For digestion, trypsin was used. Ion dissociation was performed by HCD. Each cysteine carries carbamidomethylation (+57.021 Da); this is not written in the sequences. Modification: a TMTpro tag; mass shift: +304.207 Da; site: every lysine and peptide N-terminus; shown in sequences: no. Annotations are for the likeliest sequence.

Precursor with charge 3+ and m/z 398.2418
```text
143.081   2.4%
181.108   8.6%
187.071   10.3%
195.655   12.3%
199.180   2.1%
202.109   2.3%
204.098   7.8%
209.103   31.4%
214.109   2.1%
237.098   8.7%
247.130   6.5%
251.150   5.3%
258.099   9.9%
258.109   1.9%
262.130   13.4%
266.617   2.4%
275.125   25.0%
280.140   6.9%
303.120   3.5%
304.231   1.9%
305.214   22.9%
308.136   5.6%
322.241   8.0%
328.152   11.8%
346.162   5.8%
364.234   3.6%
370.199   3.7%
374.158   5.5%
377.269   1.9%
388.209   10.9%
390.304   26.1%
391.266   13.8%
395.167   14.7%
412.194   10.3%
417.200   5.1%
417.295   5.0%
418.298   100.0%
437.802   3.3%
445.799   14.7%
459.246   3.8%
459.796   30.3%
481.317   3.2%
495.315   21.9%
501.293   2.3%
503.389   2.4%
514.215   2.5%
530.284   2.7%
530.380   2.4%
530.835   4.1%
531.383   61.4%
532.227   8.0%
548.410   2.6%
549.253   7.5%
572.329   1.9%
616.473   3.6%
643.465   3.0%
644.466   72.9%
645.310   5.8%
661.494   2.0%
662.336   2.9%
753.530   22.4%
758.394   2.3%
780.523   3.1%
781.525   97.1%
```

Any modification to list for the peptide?
Negative.

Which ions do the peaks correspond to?
m/z 143.081: AA internal
m/z 181.108: HA-CO internal
m/z 187.071: y2-NH3
m/z 204.098: y2
m/z 209.103: HA internal
m/z 247.130: HH-CO internal
m/z 251.150: LH internal
m/z 258.109: y3-NH3
m/z 266.617: y5-NH3^2+
m/z 275.125: HH internal
m/z 280.140: HAA internal
m/z 305.214: cleaved tag
m/z 346.162: HHA internal
m/z 364.234: LLH internal
m/z 388.209: LHH internal
m/z 390.304: a1
m/z 391.266: b4^2+
m/z 395.167: y4-NH3
m/z 412.194: y4
m/z 417.200: HHAA internal
m/z 418.298: b1
m/z 459.246: LHHA internal
m/z 459.796: b5^2+
m/z 495.315: b6^2+
m/z 501.293: LLHH internal
m/z 503.389: a2
m/z 530.835: b7^2+
m/z 531.383: b2
m/z 532.227: y5-NH3
m/z 549.253: y5
m/z 616.473: a3
m/z 644.466: b3
m/z 645.310: y6-NH3
m/z 662.336: y6
m/z 753.530: a4
m/z 758.394: y7-NH3
m/z 781.525: b4

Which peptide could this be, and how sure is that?
ILLHHAAN
Estimated confidence: confident

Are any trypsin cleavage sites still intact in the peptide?
The peptide contains none.